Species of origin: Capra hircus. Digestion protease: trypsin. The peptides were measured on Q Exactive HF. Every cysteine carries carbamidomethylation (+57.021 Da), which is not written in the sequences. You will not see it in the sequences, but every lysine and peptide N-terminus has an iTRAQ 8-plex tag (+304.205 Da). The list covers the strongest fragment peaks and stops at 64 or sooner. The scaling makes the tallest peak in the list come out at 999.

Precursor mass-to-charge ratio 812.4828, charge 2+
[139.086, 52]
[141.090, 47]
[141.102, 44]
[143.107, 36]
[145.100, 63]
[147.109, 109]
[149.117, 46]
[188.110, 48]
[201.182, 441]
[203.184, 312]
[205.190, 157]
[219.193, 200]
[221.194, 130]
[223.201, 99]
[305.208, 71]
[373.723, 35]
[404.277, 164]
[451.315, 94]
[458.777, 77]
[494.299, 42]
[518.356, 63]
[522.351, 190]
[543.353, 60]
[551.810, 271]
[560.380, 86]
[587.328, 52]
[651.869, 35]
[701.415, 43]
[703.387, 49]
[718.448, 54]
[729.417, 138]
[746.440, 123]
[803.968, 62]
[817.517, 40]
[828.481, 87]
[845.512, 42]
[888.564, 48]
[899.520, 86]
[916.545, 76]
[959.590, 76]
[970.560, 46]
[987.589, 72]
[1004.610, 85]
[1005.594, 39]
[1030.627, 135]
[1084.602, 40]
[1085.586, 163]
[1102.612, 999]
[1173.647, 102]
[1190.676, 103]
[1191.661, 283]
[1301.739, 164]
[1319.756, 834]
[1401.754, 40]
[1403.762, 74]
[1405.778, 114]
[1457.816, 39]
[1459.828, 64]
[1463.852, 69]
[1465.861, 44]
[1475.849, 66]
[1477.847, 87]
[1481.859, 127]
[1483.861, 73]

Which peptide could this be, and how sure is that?
1) VRGEVAADAK [0.99]

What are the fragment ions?
b1 = 404.277, y1 = 451.315, b6++ = 458.777, b7++ = 494.299, y2 = 522.351, b2-NH3 = 543.353, b8++ = 551.810, b2 = 560.380, b9++ = 587.328, a4 = 718.448, b4-NH3 = 729.417, b4 = 746.440, parent-NH3++ = 803.968, a5 = 817.517, b5-NH3 = 828.481, b5 = 845.512, b6-NH3 = 899.520, b6 = 916.545, a7 = 959.590, b7-NH3 = 970.560, b7 = 987.589, b8-H2O = 1084.602, b8-NH3 = 1085.586, b8 = 1102.612, b9 = 1173.647

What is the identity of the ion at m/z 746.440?
The peak at m/z 746.440 comes from b4, that is, the first 4 residues (VRGE), charge 1+.